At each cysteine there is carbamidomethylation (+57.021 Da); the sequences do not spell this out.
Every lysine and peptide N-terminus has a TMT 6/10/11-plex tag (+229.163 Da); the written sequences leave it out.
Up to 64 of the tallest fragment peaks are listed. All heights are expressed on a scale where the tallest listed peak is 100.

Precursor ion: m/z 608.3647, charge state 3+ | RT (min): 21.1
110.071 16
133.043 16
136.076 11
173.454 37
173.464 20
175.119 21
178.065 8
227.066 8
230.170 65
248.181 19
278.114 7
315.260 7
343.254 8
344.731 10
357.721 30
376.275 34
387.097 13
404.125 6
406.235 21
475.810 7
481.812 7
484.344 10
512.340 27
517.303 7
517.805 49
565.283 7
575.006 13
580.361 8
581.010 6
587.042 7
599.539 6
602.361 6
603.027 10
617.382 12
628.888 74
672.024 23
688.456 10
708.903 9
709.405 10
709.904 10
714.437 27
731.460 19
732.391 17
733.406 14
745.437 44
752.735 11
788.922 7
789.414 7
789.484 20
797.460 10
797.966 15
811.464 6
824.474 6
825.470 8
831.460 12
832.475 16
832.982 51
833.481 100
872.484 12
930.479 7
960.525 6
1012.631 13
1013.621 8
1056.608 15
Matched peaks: none made
Matches: no peptide assigned
Precursor neutral mass: 1822.072 Da

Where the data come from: Sample source (organism): Homo sapiens. Sample conditions: material: sperm from semen; clinical group: normal. The proteins underwent trypsin digestion. Fragmentation by HCD; spectra measured on Orbitrap Fusion.